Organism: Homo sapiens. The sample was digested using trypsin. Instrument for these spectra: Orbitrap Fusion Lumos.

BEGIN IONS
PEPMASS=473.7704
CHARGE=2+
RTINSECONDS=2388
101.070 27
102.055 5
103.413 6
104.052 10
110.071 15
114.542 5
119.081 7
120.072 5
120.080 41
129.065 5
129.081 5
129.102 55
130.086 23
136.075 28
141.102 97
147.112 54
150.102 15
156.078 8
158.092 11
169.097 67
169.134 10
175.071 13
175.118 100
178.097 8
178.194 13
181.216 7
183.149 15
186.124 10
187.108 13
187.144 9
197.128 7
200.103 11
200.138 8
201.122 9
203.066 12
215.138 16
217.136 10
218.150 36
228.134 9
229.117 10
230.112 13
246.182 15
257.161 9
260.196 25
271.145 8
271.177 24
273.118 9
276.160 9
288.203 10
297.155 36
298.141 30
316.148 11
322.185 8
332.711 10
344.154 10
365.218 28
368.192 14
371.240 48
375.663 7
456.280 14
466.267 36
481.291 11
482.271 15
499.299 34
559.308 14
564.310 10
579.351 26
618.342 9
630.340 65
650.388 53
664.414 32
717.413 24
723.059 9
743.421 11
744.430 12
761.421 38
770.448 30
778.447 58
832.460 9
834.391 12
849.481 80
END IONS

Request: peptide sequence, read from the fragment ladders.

Precursor neutral mass is 945.526 Da (m/z 473.7704, charge state 2+).

y ladder, read from the C-terminal end, beginning with water plus a proton (19.018):
y1 147.112: +128.094 = K
y2 218.150: +71.038 = A
y3 365.218: +147.068 = F
y4 466.267: +101.049 = T
y5 579.351: +113.084 = L/I
y6 650.388: +71.037 = A
y7 778.447: +128.059 = Q
y8 849.481: +71.034 = A
From the final y ion to the whole peptide (MH+): 97.05 = P

b series, read from the N-terminus, starting from a proton (1.007):
b2 169.097: +168.090 = a gap, perhaps A + P
b3 297.155: +128.058 = Q
b4 368.192: +71.037 = A

The peptide comes out as PAQALTFAK, calculated mass 945.528 Da. The steps do not tell L from I, so the letters chosen there are not shown by the ladders.

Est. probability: 0.99
Assigned peaks:
m/z 101.07: imm(Q)
m/z 120.08: imm(F)
m/z 129.10: y1-H2O
m/z 130.09: y1-NH3
m/z 141.10: a2
m/z 147.11: y1
m/z 169.10: b2
m/z 187.14: int. LT-CO
m/z 197.13: int. LT-H2O
m/z 200.10: int. AQ
m/z 200.14: y2-H2O
m/z 201.12: y2-NH3
m/z 215.14: int. LT
m/z 218.15: y2
m/z 297.16: b3
m/z 365.22: y3
m/z 368.19: b4
m/z 466.27: y4
m/z 564.31: b6-H2O
m/z 579.35: y5
m/z 650.39: y6
m/z 761.42: y7-NH3
m/z 778.45: y7
m/z 832.46: y8-NH3
m/z 849.48: y8